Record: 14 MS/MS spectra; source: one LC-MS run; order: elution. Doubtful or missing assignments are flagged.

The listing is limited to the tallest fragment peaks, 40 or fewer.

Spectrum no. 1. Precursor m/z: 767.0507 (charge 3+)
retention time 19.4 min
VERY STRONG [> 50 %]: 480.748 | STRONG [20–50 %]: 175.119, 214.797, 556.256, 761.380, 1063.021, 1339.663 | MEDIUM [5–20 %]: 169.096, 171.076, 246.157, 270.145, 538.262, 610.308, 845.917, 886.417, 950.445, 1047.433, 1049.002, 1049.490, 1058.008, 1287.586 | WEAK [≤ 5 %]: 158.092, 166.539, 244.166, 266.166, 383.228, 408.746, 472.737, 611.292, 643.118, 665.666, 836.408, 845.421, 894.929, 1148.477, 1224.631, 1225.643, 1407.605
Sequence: APTIQTQAQREDGHRPNSHR
Confidence: 0.90
Other contenders: nothing close
Organism: Mus musculus
Assigned peaks:
* 175.119 = y1+
* 610.308 = y5+
* 480.748 = y8++
* 538.262 = y9++
* 894.929 = y15++
* 169.096 = b2+
* 270.145 = b3+
* 383.228 = b4+
* 1224.631 = b11+
* 1339.663 = b12+
* 845.421 = b15++
* 1063.021 = b19++
* 158.092 = y1-NH3+
* 886.417 = y15-NH3++
* 950.445 = y16-NH3++
* 836.408 = b15-H2O++
* 761.380 = parent-NH3+++
* 845.917 = b15++ 13C
* 1225.643 = b11+ 13C

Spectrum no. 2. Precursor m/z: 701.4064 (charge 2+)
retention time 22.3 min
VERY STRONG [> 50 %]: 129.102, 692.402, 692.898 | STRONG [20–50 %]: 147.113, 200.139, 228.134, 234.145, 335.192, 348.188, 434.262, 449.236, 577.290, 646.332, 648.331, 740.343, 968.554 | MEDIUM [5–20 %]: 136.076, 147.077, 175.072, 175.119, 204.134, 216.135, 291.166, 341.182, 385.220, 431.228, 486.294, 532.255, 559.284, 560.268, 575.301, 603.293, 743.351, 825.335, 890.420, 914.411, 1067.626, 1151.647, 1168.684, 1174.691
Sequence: QVIVRKEDVTSK
Confidence: 0.90
Other contenders: nothing close
Organism: Mus musculus
Assigned peaks:
* 147.113 = y1+
* 234.145 = y2+
* 335.192 = y3+
* 434.262 = y4+
* 1174.691 = y10+
* 228.134 = b2+
* 968.554 = b8+
* 1067.626 = b9+
* 1168.684 = b10+
* 129.102 = y1-H2O+
* 216.135 = y2-H2O+
* 532.255 = y5-NH3+
* 1151.647 = b10-NH3+
* 200.139 = a2+
* 692.402 = parent-H2O++
* 692.898 = parent-NH3++

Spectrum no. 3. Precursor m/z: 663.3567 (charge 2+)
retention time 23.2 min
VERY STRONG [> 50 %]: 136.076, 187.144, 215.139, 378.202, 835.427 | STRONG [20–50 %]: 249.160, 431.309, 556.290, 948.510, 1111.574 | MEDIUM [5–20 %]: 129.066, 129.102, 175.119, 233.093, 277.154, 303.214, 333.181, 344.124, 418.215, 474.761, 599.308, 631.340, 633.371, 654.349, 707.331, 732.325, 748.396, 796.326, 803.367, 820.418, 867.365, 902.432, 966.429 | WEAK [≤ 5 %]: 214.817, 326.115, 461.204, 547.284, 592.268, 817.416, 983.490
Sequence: TLYISDSDKRK
Confidence: 0.99
Other contenders: nothing close
Organism: Mus musculus
Assigned peaks:
* 303.214 = y2+
* 431.309 = y3+
* 633.371 = y5+
* 748.396 = y6+
* 835.427 = y7+
* 418.215 = y7++
* 948.510 = y8+
* 474.761 = y8++
* 1111.574 = y9+
* 556.290 = y9++
* 215.139 = b2+
* 378.202 = b3+
* 129.102 = y1-H2O+
* 817.416 = y7-H2O+
* 547.284 = y9-H2O++
* 187.144 = a2+
* 654.349 = parent-H2O++
* 249.160 = internal-LY-CO
* 277.154 = internal-LY
* 136.076 = imm(Y)

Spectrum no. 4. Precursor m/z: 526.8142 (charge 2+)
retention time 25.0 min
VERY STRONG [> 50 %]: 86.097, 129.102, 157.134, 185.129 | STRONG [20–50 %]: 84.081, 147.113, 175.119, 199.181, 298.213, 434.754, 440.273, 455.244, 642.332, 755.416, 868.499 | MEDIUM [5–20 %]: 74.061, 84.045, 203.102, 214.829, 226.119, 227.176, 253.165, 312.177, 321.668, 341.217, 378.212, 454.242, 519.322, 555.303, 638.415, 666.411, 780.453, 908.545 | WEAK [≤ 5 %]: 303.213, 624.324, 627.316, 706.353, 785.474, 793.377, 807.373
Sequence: ALLLSDHRK
Confidence: 0.99
Other contenders: nothing close
Organism: Mus musculus
Assigned peaks:
* 147.113 = y1+
* 303.213 = y2+
* 440.273 = y3+
* 555.303 = y4+
* 642.332 = y5+
* 321.668 = y5++
* 755.416 = y6+
* 378.212 = y6++
* 868.499 = y7+
* 434.754 = y7++
* 185.129 = b2+
* 298.213 = b3+
* 129.102 = y1-H2O+
* 624.324 = y5-H2O+
* 157.134 = a2+
* 199.181 = internal-LL-CO
* 227.176 = internal-LL
* 84.081 = imm(K-NH3)
* 86.097 = imm(L/I)

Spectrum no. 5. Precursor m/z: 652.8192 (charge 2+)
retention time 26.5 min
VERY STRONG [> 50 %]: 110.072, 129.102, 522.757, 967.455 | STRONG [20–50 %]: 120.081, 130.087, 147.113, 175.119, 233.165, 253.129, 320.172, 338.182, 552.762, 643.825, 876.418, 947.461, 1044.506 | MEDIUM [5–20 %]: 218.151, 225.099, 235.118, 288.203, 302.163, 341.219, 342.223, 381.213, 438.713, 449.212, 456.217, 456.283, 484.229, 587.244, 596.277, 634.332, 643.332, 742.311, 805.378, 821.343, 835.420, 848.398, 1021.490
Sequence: LSHPKDMDSFK
Confidence: 0.99
Other contenders: nothing close
Organism: Mus musculus
Assigned peaks:
* 147.113 = y1+
* 381.213 = y3+
* 742.311 = y6+
* 967.455 = y8+
* 484.229 = y8++
* 552.762 = y9++
* 596.277 = y10++
* 338.182 = b3+
* 129.102 = y1-H2O+
* 130.087 = y1-NH3+
* 320.172 = b3-H2O+
* 225.099 = internal-SH
* 235.118 = internal-HP
* 110.072 = imm(H)
* 120.081 = imm(F)

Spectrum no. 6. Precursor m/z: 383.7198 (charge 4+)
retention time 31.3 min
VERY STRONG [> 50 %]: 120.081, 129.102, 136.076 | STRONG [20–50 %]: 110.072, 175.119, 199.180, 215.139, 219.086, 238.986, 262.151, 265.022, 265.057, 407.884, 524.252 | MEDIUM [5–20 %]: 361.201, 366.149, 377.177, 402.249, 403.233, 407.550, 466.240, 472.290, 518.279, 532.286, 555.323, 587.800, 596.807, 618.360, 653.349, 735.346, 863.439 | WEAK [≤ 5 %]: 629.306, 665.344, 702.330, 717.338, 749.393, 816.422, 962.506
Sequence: LILETVKEDSKEK
Confidence: 0.90
Other contenders: nothing close
Organism: Mus musculus
Assigned peaks:
* 735.346 = y6+
* 863.439 = y7+
* 962.506 = y8+
* 532.286 = y9++
* 596.807 = y10++
* 653.349 = y11++
* 129.102 = y1-H2O+
* 717.338 = y6-H2O+
* 587.800 = y10-H2O++
* 199.180 = a2+

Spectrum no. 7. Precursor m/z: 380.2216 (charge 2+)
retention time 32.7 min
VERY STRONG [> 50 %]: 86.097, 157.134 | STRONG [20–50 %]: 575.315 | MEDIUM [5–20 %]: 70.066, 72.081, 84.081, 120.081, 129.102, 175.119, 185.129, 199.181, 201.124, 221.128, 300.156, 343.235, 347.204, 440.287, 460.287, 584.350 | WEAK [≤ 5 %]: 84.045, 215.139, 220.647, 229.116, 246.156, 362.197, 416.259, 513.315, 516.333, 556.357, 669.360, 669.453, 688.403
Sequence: ALDITAR
Confidence: 0.99
Other contenders: nothing close
Organism: Mus musculus
Assigned peaks:
* 175.119 = y1+
* 246.156 = y2+
* 347.204 = y3+
* 460.287 = y4+
* 575.315 = y5+
* 688.403 = y6+
* 185.129 = b2+
* 300.156 = b3+
* 157.134 = a2+
* 201.124 = internal-LD-CO
* 215.139 = internal-IT
* 229.116 = internal-LD
* 86.097 = imm(L/I)

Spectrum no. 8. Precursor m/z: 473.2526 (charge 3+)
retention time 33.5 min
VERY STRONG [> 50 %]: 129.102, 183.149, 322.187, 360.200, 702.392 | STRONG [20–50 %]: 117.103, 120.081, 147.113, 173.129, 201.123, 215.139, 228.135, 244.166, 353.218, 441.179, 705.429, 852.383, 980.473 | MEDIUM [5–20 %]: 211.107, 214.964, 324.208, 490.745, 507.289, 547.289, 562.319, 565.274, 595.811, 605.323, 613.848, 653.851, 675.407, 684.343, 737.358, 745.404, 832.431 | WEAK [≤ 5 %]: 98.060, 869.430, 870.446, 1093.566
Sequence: VQPIKDTAQDFR
Confidence: 0.99
Other contenders: nothing close
Organism: Mus musculus
Assigned peaks:
* 322.187 = y2+
* 565.274 = y4+
* 737.358 = y6+
* 852.383 = y7+
* 980.473 = y8+
* 490.745 = y8++
* 1093.566 = y9+
* 547.289 = y9++
* 595.811 = y10++
* 228.135 = b2+
* 211.107 = b2-NH3+
* 120.081 = imm(F)

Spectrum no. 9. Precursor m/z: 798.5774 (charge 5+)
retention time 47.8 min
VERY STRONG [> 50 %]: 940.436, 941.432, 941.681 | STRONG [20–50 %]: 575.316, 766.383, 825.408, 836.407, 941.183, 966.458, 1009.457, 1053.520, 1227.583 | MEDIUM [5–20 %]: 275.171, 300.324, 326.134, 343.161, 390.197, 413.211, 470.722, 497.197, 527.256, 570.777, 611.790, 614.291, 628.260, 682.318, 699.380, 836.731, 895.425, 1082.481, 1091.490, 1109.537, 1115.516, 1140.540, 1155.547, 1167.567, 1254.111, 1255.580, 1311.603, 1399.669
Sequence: NIDSSEGVEKDGHNPTGNGLHNGFLTASSLDSYGKDGAK
Confidence: 0.90
Other contenders: nothing close
Assigned peaks:
* 275.171 = y3+
* 390.197 = y4+
* 575.316 = y6+
* 825.408 = y8+
* 413.211 = y8++
* 940.436 = y9+
* 470.722 = y9++
* 1053.520 = y10+
* 1140.540 = y11+
* 570.777 = y11++
* 1227.583 = y12+
* 614.291 = y12++
* 1399.669 = y14+
* 1254.111 = y25++
* 836.407 = y25+++
* 343.161 = b3+
* 326.134 = b3-NH3+
* 628.260 = b6-H2O+

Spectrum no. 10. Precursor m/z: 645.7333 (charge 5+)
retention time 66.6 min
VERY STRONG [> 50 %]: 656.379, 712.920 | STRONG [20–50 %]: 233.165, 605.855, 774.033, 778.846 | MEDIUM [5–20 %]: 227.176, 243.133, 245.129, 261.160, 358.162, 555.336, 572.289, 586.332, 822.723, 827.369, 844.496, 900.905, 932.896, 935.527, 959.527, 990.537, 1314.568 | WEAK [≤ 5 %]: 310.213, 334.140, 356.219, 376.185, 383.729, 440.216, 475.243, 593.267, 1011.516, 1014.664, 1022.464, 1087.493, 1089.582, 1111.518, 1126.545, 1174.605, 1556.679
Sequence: LEDFQKHLDGEDEPFITTNRIPNNLLR
Confidence: 0.90
Other contenders: nothing close
Organism: Mus musculus
Assigned peaks:
* 555.336 = y9++
* 605.855 = y10++
* 656.379 = y11++
* 712.920 = y12++
* 243.133 = b2+
* 358.162 = b3+
* 1011.516 = b8+
* 1126.545 = b9+
* 376.185 = b9+++
* 1556.679 = b13+
* 778.846 = b13++
* 827.369 = b14++
* 900.905 = b15++
* 227.176 = internal-LL
* 233.165 = internal-FI-CO
* 245.129 = internal-PF
* 261.160 = internal-FI

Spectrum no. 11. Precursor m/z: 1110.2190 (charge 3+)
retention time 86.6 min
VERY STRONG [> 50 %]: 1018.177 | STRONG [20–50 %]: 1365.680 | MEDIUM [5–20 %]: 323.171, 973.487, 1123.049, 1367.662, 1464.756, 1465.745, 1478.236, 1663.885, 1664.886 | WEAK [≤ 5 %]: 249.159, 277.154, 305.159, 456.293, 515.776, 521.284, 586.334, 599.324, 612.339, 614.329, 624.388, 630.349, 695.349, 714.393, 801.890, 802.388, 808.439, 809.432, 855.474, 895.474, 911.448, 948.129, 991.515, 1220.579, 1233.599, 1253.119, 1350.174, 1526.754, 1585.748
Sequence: LYPPQPQFLSPDVLMPSMAGEPYRPPGTSR
Confidence: 0.90
Other contenders: nothing close
Organism: Mus musculus
Assigned peaks:
* 614.329 = y6+
* 515.776 = y9++
* 801.890 = y15++
* 973.487 = y18++
* 1123.049 = y21++
* 1253.119 = y23++
* 1365.680 = y25++
* 1478.236 = y27++
* 1526.754 = y28++
* 1018.177 = y28+++
* 277.154 = b2+
* 599.324 = b5+
* 1585.748 = y15-NH3+
* 1464.756 = b13-H2O+
* 1465.745 = b13-NH3+
* 249.159 = a2+
* 323.171 = internal-PPQ
* 695.349 = internal-PPQPQF
* 802.388 = y15++ 13C

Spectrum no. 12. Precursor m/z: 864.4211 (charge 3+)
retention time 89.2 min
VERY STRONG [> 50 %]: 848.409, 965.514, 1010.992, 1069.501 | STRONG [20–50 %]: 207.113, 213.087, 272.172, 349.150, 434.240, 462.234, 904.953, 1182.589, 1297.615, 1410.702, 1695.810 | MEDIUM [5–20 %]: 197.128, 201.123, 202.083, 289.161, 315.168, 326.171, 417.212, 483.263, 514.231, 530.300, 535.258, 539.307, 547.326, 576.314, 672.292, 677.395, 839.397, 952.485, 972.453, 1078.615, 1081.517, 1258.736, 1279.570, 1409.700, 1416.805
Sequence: AYPVSGCLDYLSEDLPDTIHIGGR
Confidence: 0.60
Other contenders: nothing close
Assigned peaks:
* 289.161 = y3+
* 539.307 = y5+
* 965.514 = y9+
* 483.263 = y9++
* 1078.615 = y10+
* 1409.700 = y13+
* 207.113 = a2+

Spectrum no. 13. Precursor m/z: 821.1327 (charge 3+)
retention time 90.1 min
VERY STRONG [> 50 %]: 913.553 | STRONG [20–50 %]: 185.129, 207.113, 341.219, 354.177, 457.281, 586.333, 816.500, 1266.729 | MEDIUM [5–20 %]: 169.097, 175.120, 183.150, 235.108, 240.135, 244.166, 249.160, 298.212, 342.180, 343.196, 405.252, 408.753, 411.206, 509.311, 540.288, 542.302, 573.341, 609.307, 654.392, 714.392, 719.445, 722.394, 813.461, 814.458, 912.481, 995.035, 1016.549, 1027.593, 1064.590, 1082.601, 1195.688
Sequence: LALASPTPMLSLPAANPPPLPAPPK
Confidence: 0.99
Other contenders: nothing close
Organism: Mus musculus
Assigned peaks:
* 244.166 = y2+
* 341.219 = y3+
* 509.311 = y5+
* 719.445 = y7+
* 816.500 = y8+
* 408.753 = y8++
* 913.553 = y9+
* 457.281 = y9++
* 1027.593 = y10+
* 1266.729 = y13+
* 185.129 = b2+
* 298.212 = b3+
* 654.392 = b7+
* 1082.601 = b11+
* 1195.688 = b12+
* 1064.590 = b11-H2O+
* 169.097 = internal-PA
* 240.135 = internal-PAA
* 343.196 = internal-ALAS
* 354.177 = internal-PAAN
* 405.252 = internal-PPPL
* 540.288 = internal-PTPML
* 542.302 = internal-PMLSL
* 573.341 = internal-PPPLPA

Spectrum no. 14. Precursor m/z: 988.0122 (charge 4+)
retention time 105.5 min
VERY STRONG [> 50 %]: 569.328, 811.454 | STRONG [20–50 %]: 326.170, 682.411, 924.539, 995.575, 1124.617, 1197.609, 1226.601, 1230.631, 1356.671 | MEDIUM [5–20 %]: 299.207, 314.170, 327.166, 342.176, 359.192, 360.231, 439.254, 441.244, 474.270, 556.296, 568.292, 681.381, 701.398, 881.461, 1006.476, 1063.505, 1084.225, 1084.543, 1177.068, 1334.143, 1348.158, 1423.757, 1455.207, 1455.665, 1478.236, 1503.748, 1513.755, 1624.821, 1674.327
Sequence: IFVGGLNPEATEEKIREYFGQFGEIEAIELPIDPK
Confidence: 0.90
Other contenders: nothing close
Organism: Mus musculus
Assigned peaks:
* 359.192 = y3+
* 569.328 = y5+
* 682.411 = y6+
* 811.454 = y7+
* 924.539 = y8+
* 995.575 = y9+
* 1124.617 = y10+
* 1423.757 = y13+
* 1624.821 = y28++
* 360.231 = b3+
* 474.270 = b5+
* 701.398 = b7+
* 1356.671 = b24++
* 1197.609 = b32+++
* 1348.158 = b24-NH3++
* 314.170 = internal-IEA
* 326.170 = internal-PID
* 342.176 = internal-GGLN
* 439.254 = internal-LPID

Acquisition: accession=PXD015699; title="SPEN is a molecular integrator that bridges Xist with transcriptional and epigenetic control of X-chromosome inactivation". Source organism: Mus musculus. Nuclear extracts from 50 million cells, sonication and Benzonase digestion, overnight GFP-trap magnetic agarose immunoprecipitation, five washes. Conditions of this sample: material: nuclear extract; extract: GFP-trap immunoprecipitate. For digestion, trypsin was used. Spectra were acquired by HCD fragmentation; the instrument was Q Exactive HF-X.